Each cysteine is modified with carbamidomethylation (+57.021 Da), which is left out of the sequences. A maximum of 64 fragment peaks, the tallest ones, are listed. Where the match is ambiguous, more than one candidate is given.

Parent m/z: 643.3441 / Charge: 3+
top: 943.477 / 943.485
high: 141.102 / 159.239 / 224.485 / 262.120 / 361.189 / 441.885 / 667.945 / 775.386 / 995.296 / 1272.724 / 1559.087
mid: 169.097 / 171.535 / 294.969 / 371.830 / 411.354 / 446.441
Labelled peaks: 775.386: y8, 943.477: y10, 262.120: b2, 361.189: b3
ID: FNVAVINVGAPAGGMNAAVR
Match confidence: toss-up, 60%
Alternative assignments: none in contention
Observed mass: 1927.010 Da

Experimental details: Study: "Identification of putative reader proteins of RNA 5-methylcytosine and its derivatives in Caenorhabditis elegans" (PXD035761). Species: Caenorhabditis elegans. Experimental condition: material: whole worm lysate, RNA bait pulldown; time: gravid adult; medium: NGM plates with E. coli HB101. Cleavage enzyme: trypsin. MS used: Q Exactive. Charge deconvolution was applied to those fragments whose charge was readable.